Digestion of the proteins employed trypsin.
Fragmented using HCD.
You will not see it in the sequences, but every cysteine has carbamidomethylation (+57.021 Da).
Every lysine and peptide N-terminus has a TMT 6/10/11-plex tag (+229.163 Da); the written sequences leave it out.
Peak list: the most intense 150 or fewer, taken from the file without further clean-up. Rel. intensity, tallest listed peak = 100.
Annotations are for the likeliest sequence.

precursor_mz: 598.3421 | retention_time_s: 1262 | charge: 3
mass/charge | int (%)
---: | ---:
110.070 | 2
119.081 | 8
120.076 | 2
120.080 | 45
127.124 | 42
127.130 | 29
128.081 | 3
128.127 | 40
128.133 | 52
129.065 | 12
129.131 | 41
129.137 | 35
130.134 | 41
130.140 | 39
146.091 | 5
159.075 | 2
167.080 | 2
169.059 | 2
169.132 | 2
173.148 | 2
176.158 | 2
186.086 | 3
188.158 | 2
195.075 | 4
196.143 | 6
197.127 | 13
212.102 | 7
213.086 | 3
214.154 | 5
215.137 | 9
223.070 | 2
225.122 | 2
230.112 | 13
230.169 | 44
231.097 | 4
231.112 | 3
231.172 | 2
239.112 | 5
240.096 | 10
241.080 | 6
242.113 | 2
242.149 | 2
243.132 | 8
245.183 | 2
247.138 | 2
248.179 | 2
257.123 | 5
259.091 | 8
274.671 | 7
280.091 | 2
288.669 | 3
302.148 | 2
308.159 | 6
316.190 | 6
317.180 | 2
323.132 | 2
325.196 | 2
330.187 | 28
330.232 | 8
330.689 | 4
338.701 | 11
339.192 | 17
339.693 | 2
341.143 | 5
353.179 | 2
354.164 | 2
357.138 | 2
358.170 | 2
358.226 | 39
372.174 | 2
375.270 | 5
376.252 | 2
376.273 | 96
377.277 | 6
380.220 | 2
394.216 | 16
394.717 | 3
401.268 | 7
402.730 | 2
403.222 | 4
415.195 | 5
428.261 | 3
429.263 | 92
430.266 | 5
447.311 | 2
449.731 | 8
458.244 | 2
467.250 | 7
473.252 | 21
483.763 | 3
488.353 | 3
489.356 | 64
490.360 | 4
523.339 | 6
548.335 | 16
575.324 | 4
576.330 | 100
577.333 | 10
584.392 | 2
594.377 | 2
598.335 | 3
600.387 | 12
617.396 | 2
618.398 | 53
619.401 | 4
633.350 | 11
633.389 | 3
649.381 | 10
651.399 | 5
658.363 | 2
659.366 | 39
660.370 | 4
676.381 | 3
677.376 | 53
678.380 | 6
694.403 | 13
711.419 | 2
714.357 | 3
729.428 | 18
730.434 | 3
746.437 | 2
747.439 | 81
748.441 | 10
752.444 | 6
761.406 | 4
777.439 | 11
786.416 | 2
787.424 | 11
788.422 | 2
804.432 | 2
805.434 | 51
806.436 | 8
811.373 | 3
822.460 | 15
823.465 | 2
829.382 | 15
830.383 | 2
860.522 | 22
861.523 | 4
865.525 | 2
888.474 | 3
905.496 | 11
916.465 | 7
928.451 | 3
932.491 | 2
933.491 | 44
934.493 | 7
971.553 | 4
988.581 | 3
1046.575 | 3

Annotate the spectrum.
- 376.273: y(1)
- 489.356: y(2)
- 245.183: y(2)^2
- 618.398: y(3)
- 747.439: y(4)
- 860.522: y(5)
- 988.581: y(6)
- 358.226: b(1)
- 429.263: b(2)
- 576.330: b(3)
- 677.376: b(4)
- 805.434: b(5)
- 933.491: b(6)
- 1046.575: b(7)
- 600.387: y(3)-18
- 729.428: y(4)-18
- 971.553: y(6)-17
- 659.366: b(4)-18
- 787.424: b(5)-18
- 916.465: b(6)-17
- 330.232: a(1)
- 401.268: a(2)
- 548.335: a(3)
- 649.381: a(4)
- 777.439: a(5)
- 905.496: a(6)
- 212.102: int TQ-18
- 214.154: int QI-28
- 215.137: int IE-28
- 225.122: int IE-18
- 230.112: int TQ
- 231.097: int EE-28
- 241.080: int EE-18
- 242.149: int QI
- 243.132: int IE
- 257.123: int QQ
- 259.091: int EE
- 354.164: int IEE-18
- 358.170: int TQQ
- 372.174: int IEE
- 120.080: Imm-F
- 230.169: intact tag
- 127.124: tag reporter
- 127.130: tag reporter
- 128.127: tag reporter
- 128.133: tag reporter
- 129.131: tag reporter
- 129.137: tag reporter
- 130.134: tag reporter
- 130.140: tag reporter
- 231.172: intact tag+i
- 377.277: y(1)+i
- 430.266: b(2)+i
- 490.360: y(2)+i
- 577.333: b(3)+i
- 619.401: y(3)+i
- 660.370: b(4)-18+i
- 678.380: b(4)+i
- 730.434: y(4)-18+i
- 748.441: y(4)+i
- 788.422: b(5)-18+i
- 806.436: b(5)+i
- 861.523: y(5)+i
- 934.493: b(6)+i

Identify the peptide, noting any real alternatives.
QAFTQQIEELK [very high]